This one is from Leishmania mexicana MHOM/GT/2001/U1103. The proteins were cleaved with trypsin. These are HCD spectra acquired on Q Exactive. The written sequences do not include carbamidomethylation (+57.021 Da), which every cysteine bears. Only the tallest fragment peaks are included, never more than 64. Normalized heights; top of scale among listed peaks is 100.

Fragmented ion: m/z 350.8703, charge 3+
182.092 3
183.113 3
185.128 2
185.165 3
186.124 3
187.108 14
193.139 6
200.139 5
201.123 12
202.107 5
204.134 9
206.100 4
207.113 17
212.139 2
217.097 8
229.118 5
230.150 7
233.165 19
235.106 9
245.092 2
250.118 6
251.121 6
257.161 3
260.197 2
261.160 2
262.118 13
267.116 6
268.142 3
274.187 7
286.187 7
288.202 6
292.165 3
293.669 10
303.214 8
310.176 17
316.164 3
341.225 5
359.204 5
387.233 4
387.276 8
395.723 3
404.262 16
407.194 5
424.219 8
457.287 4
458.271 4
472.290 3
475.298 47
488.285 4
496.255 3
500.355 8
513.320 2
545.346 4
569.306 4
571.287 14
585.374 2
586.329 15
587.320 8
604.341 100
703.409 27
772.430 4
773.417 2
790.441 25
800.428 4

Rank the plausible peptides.
LFSVEATKR, probability 99%

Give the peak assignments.
303.21 y2; 404.26 y3; 475.30 y4; 604.34 y5; 703.41 y6; 790.44 y7; 395.72 y7++; 261.16 b2; 286.19 y2-NH3; 387.23 y3-NH3; 457.29 y4-H2O; 458.27 y4-NH3; 586.33 y5-H2O; 587.32 y5-NH3; 293.67 y5-H2O++; 772.43 y7-H2O; 773.42 y7-NH3; 233.17 a2; 187.11 int SV; 201.12 int VE-CO; 207.11 int FS-CO; 212.14 int TK-H2O; 217.10 int FS-H2O; 229.12 int VE; 230.15 int TK; 235.11 int FS

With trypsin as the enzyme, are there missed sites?
1 in total, after K8.

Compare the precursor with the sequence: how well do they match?
Computed m/z 350.8696, giving +2.0 ppm error.